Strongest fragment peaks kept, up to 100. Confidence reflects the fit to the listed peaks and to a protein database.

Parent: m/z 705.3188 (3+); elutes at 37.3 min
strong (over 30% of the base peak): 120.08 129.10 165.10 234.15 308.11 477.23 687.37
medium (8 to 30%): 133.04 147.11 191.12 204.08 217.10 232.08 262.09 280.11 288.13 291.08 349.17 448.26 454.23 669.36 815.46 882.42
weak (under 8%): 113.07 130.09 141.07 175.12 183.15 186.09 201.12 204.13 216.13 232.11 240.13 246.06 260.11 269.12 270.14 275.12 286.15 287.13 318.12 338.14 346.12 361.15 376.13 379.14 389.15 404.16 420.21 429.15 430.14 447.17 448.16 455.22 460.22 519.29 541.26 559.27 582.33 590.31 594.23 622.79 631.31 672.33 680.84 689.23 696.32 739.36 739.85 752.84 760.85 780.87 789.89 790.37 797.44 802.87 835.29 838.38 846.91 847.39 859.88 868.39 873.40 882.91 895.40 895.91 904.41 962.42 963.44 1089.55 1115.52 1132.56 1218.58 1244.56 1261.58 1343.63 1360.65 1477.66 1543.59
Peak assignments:
mz,ion
147.11,y1
234.15,y2
349.17,y3
420.21,y4
477.23,y5
590.31,y6
687.37,y7
815.46,y8
308.11,b2
379.14,b3
129.10,y1-18
130.09,y1-17
216.13,y2-18
669.36,y7-18
280.11,a2
204.08,internal-C(+57.02)A-28
232.08,internal-C(+57.02)A
232.11,internal-C(+57.02)V-28
260.11,internal-C(+57.02)V
262.09,internal-TC(+57.02)
361.15,internal-TC(+57.02)V
389.15,internal-C(+57.02)VE
454.23,internal-PIGAD
541.26,internal-PIGADS
120.08,imm(F)
133.04,imm(C(cam))
Peptide: FC(+57.02)AN(+0.98)TC(+57.02)VEC(+57.02)RKPIGADSK - 70%; alternatively FC(+57.02)ANTC(+57.02)VEC(+57.02)R(+0.98)KPIGADSK - 15%; alternatively FC(+57.02)ANTC(+57.02)VEC(+57.02)RKPIGADSK at M+1 - 15%
Protein match: Four and a half LIM domains protein 1 (FHL1, Q13642); Protein's organism: Homo sapiens

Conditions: Material from Homo sapiens was analysed. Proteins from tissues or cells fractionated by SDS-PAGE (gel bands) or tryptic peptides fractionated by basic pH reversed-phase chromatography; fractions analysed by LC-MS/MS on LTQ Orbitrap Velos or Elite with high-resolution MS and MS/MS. Sample conditions: clinical group: histologically normal; time: adult; material: spinal cord; extract: SDS-PAGE gel protein fractionation; method: gel fractionation, LTQ Orbitrap Elite; fraction: 17. The sample was digested using trypsin. Fragmentation by HCD.